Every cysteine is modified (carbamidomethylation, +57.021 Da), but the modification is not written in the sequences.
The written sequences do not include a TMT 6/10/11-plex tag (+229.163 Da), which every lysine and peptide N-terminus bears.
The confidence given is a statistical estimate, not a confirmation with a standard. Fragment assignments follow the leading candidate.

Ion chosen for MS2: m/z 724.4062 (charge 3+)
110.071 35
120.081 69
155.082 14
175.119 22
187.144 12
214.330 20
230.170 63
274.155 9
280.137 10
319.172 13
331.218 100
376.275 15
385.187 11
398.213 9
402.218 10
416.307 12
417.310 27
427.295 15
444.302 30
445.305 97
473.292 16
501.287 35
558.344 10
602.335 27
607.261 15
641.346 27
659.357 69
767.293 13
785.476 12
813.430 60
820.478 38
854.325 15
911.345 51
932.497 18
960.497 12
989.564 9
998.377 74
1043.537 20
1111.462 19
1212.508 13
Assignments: 175.119 y1, 820.478 y8, 558.344 b3, 785.476 b5, 989.564 b7, 110.071 imm H, 120.081 imm F, 230.170 whole tag
Putative IDs:
  NITLNFGPQHPAAHGVLR	90%
Mods: only the fixed ones | Molecular formula: C95[13C]4H156N29[15N]O25 | Precursor mass error: +0.2 ppm | Share of listed intensity explained: 23% | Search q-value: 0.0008 | Source protein: NADH dehydrogenase [ubiquinone] iron-sulfur protein 2, mitochondrial (NDUFS2, O75306) | Species: Homo sapiens

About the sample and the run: This sample is of Homo sapiens origin. Sample conditions: material: esophageal biopsy; multiplexed: Barrett's esophagus, paired adjacent normal and non-Barrett's control biopsies. Peptides were generated by digestion with trypsin. MS used: Q Exactive HF-X. Multiply charged fragments may be listed at their singly charged m/z, since the data were charge-deconvoluted.